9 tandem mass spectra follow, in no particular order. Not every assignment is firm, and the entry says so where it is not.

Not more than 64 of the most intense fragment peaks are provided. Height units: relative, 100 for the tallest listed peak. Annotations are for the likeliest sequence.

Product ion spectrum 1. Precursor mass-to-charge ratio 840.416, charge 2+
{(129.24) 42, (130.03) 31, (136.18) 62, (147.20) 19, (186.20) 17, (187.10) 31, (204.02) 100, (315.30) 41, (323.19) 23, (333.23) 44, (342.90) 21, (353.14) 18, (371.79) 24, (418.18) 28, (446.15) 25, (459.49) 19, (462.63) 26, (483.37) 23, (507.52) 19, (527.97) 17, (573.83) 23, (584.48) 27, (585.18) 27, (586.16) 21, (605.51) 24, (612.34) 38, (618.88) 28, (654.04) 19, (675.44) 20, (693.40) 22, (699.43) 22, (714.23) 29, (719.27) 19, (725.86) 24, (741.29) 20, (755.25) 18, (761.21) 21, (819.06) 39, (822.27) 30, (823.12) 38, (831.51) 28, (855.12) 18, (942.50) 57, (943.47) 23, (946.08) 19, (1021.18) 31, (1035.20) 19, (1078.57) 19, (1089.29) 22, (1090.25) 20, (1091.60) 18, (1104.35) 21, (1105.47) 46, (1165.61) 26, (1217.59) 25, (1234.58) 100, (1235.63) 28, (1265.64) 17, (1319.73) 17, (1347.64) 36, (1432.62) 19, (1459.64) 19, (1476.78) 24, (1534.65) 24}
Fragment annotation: 147.20 y1; 204.02 y2; 333.23 y3; 446.15 y4; 483.37 b4; 612.34 b5; 741.29 b6; 942.50 b8; 1105.47 b9; 1234.58 b10; 1347.64 b11; 1476.78 b12; 129.24 y1-18; 186.20 y2-18; 187.10 y2-17; 353.14 b3-17; 1217.59 b10-17; 1459.64 b12-17; 831.51 precursor-18^2; 136.18 Y immonium; 943.47 b8 M+1; 1235.63 b10 M+1
Matches: {"[Carbamyl]-VRALEESNYELEGK": "low, 60%", "something unlisted": "low, 40%"}

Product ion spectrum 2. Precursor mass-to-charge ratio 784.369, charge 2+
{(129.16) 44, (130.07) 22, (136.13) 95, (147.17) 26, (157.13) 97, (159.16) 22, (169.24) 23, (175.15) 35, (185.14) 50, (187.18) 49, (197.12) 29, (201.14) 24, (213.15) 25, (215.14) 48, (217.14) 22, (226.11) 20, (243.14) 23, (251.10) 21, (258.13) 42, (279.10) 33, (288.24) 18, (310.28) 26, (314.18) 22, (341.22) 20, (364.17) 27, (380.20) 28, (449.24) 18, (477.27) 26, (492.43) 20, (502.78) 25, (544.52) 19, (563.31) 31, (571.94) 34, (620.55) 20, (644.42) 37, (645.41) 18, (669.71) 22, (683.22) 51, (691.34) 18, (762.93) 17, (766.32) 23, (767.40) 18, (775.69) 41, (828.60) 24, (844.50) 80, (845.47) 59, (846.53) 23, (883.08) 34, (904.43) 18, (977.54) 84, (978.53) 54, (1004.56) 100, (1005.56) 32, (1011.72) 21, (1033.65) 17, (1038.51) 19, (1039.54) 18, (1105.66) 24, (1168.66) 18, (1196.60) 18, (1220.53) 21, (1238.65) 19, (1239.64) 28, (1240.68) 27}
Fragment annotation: 147.17 y1; 492.43 y4; 563.31 y5; 691.34 y6; 1004.56 y9; 502.78 y9^2; 1105.66 y10; 1220.53 y11; 185.14 b2; 129.16 y1-18; 157.13 a2; 775.69 precursor-18^2; 136.13 Y immonium
Matches: {"AIYDTPCIQAESEK": "high, 99%"}

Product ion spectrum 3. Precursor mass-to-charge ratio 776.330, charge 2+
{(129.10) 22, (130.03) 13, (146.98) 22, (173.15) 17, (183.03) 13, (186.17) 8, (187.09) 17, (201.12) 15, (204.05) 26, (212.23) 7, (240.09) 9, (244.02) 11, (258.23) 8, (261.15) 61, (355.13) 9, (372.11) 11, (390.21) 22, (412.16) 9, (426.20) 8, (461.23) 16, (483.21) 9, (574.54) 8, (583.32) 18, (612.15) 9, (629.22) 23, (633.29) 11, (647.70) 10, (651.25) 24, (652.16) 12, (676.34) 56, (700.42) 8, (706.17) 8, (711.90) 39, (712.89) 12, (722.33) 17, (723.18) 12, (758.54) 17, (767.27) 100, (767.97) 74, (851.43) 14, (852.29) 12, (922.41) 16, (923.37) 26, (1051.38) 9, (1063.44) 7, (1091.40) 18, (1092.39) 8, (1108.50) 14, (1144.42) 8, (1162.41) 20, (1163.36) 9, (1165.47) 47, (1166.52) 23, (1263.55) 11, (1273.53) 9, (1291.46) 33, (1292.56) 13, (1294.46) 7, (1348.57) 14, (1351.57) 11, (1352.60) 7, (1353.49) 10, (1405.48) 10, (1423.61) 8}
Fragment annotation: 146.98 y1; 204.05 y2; 261.15 y3; 390.21 y4; 461.23 y5; 629.22 y7; 700.42 y8; 1051.38 y11; 1108.50 y12; 1165.47 y13; 583.32 y13^2; 1294.46 y14; 647.70 y14^2; 1351.57 y15; 676.34 y15^2; 711.90 y16^2; 201.12 b2; 258.23 b3; 652.16 b7; 852.29 b9; 923.37 b10; 1091.40 b12; 1162.41 b13; 1291.46 b14; 1348.57 b15; 1405.48 b16; 129.10 y1-18; 186.17 y2-18; 187.09 y2-17; 244.02 y3-17; 372.11 y4-18; 183.03 b2-18; 240.09 b3-18; 426.20 b5-18; 483.21 b6-18; 1144.42 b13-18; 1273.53 b14-18; 173.15 a2; 1063.44 a12; 767.27 precursor-18^2; 1092.39 b12 M+1; 1163.36 b13 M+1; 1166.52 y13 M+1; 1292.56 b14 M+1; 1352.60 y15 M+1
Matches: {"EAGEGGEAEAPAAEGGK and a sodium ion in place of a proton (+21.982 Da), position not fixed by the fragments": "fairly high, 90%"}

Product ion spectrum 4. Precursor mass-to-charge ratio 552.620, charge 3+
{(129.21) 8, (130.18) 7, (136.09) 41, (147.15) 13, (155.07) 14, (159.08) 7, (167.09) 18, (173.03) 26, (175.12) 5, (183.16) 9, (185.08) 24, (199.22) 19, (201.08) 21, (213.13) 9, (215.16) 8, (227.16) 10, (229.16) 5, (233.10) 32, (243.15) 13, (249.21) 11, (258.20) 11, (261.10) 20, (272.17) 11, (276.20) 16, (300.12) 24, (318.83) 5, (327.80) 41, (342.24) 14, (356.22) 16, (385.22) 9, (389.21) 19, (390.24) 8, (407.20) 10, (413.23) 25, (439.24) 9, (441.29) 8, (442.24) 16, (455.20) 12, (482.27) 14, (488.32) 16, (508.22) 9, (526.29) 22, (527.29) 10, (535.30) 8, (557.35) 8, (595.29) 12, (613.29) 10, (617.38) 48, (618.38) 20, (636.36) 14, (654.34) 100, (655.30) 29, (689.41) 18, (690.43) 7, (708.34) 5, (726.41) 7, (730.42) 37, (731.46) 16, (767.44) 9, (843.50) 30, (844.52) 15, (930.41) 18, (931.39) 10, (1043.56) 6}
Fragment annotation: 147.15 y1; 385.22 y3; 442.24 y4; 557.35 y5; 654.34 y6; 327.80 y6^2; 767.44 y7; 930.41 y8; 1043.56 y9; 201.08 b2; 613.29 b6; 726.41 b7; 183.16 b2-18; 482.27 b5-18; 595.29 b6-18; 708.34 b7-18; 173.03 a2; 636.36 b12^2 or y6-18; 136.09 Y immonium; 655.30 y6 M+1; 931.39 y8 M+1
Matches: {"EAPCVLIYIPDGHTK": "high, 99%"}

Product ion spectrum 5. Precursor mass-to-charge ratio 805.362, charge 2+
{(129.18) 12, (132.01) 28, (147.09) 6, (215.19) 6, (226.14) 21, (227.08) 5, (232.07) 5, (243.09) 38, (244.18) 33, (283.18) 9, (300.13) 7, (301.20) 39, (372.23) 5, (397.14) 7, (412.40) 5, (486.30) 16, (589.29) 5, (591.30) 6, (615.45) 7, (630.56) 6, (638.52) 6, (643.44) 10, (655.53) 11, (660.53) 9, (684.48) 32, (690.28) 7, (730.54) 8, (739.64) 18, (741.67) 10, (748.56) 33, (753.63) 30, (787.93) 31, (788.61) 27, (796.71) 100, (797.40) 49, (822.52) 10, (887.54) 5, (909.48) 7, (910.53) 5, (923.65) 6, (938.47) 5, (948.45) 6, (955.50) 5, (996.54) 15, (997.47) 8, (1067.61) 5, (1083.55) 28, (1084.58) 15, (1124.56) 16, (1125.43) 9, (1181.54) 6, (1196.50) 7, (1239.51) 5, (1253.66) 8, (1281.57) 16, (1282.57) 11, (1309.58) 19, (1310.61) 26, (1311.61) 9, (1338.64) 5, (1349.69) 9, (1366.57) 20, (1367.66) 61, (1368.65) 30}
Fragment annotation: nothing assigned
Matches: none found

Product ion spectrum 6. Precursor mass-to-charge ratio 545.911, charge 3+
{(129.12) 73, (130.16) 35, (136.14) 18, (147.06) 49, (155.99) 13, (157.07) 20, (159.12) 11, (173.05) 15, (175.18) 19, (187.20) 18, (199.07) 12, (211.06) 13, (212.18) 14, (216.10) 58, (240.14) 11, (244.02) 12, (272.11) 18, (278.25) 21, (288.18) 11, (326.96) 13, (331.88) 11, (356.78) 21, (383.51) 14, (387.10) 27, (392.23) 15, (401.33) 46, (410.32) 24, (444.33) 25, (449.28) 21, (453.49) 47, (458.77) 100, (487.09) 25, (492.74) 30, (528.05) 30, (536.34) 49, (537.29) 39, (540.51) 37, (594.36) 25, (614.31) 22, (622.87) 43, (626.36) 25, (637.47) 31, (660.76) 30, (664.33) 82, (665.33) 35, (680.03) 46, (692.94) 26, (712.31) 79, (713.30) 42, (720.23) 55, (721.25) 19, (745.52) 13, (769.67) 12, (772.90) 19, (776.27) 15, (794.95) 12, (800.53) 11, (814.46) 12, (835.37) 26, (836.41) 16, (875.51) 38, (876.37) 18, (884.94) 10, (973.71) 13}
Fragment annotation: 147.06 y1; 278.25 y2; 392.23 y3; 449.28 y4; 720.23 y7; 835.37 y8; 244.02 b2; 536.34 b4; 664.33 b5; 401.33 b6^2; 458.77 b7^2; 594.36 b10^2; 622.87 b11^2; 680.03 b12^2; 745.52 b13^2; 216.10 a2; 129.12 a1 or y1-18; 487.09 y9^2 or b8^2; 136.14 Y immonium; 665.33 b5 M+1; 721.25 y7 M+1; 836.41 y8 M+1
Matches: {"RSYEQHN[Deamidated]GVDGNMK": "high, 98%"}

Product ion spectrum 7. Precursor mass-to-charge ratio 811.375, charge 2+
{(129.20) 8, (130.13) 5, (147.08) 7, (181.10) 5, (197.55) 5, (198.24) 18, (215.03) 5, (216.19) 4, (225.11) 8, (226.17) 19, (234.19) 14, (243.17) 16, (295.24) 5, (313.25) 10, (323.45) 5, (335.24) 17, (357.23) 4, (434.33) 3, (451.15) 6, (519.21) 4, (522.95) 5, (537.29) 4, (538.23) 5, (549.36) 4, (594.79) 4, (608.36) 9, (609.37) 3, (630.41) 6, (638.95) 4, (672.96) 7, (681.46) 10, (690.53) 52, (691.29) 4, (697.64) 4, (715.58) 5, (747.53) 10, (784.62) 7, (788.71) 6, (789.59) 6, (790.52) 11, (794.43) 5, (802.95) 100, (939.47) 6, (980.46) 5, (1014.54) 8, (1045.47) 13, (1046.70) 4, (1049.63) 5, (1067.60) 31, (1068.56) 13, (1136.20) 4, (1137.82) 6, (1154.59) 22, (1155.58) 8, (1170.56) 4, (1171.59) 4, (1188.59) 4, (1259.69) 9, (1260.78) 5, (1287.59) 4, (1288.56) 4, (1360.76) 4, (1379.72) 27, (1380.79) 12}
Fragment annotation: nothing assigned
Matches: not identified

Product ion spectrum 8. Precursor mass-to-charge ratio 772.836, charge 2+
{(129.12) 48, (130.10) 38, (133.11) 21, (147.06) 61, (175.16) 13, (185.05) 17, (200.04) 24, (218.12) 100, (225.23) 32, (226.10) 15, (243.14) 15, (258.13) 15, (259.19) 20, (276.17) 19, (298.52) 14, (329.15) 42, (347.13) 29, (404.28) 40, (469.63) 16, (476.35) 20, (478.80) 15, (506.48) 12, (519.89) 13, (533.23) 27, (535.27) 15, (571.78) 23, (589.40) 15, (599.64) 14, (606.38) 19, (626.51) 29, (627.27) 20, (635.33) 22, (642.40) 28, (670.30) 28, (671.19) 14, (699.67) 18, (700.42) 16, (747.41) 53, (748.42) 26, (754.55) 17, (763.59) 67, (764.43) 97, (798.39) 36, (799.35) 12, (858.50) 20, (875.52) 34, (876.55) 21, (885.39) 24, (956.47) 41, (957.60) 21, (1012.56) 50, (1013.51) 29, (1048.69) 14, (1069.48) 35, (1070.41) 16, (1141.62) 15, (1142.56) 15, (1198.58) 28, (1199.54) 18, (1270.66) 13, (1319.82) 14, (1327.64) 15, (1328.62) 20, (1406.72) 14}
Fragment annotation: 147.06 y1; 218.12 y2; 347.13 y3; 476.35 y4; 589.40 y5; 747.41 y7; 875.52 y8; 1012.56 y9; 1141.62 y10; 635.33 y11^2; 276.17 b2; 404.28 b3; 533.23 b4; 670.30 b5; 798.39 b6; 885.39 b7; 956.47 b8; 478.80 b8^2; 1069.48 b9; 535.27 b9^2; 1198.58 b10; 1327.64 b11; 129.12 y1-18; 858.50 y8-17; 626.51 y11-18^2; 258.13 b2-18; 133.11 a1; 642.40 y6-18 or a5; 763.59 precursor-18^2; 671.19 b5 M+1; 748.42 y7 M+1; 799.35 b6 M+1; 876.55 y8 M+1; 957.60 b8 M+1; 1013.51 y9 M+1; 1070.41 b9 M+1; 1199.54 b10 M+1
Matches: {"C[Carbamidomethyl]DQEHQSALEEAK": "high, 99%"}

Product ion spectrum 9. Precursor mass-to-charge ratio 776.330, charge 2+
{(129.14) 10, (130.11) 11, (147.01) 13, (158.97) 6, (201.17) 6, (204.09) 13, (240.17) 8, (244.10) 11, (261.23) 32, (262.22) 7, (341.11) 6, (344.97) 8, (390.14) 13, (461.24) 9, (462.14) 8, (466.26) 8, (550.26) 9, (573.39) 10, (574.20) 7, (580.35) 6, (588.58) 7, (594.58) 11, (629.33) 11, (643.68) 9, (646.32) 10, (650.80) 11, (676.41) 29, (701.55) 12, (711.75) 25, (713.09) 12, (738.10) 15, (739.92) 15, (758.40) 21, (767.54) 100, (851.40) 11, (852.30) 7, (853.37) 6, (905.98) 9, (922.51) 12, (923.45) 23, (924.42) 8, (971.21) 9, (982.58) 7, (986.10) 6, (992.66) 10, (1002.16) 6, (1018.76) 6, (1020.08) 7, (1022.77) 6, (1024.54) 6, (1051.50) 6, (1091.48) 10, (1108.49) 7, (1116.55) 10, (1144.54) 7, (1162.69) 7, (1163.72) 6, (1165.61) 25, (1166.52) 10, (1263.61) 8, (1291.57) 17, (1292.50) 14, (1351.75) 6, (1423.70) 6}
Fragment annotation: 147.01 y1; 204.09 y2; 261.23 y3; 390.14 y4; 461.24 y5; 629.33 y7; 851.40 y9; 922.51 y10; 1051.50 y11; 1108.49 y12; 1165.61 y13; 1351.75 y15; 676.41 y15^2; 711.75 y16^2; 201.17 b2; 701.55 b8; 923.45 b10; 1091.48 b12; 1162.69 b13; 1291.57 b14; 129.14 y1-18; 130.11 y1-17; 244.10 y3-17; 240.17 b3-18; 1144.54 b13-18; 1263.61 a14; 767.54 precursor-18^2; 924.42 b10 M+1; 1163.72 b13 M+1; 1166.52 y13 M+1; 1292.50 b14 M+1
Matches: {"EAGEGGEAEAPAAEGGK, carrying a sodium ion in place of a proton (+21.982 Da) at an undetermined site": "fairly high, 90%"}

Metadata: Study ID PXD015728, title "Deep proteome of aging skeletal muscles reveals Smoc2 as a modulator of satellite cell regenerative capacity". The sample originates from Homo sapiens. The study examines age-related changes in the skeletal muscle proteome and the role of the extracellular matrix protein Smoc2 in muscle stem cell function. Digestion of the proteins employed trypsin. Analysis was carried out on Orbitrap Fusion Lumos. The fragment scans are low resolution (about ±0.5 m/z).